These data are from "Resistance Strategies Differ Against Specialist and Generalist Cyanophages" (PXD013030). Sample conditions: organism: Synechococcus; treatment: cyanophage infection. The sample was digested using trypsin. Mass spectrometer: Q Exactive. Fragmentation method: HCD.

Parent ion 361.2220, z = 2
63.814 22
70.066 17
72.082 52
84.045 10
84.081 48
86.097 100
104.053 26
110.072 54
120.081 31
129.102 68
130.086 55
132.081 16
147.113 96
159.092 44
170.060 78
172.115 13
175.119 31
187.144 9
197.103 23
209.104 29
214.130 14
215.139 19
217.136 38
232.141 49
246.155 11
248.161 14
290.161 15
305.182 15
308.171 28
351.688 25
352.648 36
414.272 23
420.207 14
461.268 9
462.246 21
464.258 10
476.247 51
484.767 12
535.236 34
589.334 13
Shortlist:
1. HAVPGLK | weak, 45%
2. HAVPGIK | weak, 45%
These differ only by I and L, which have the same mass.
Ion assignments, assuming the first: {"147.113": "y1", "414.272": "y4", "209.104": "b2", "308.171": "b3", "462.246": "b5", "129.102": "y1-H2O", "130.086": "y1-NH3", "290.161": "b3-H2O", "70.066": "immonium P", "72.082": "immonium V", "84.081": "immonium K-NH3", "86.097": "immonium L/I", "110.072": "immonium H"}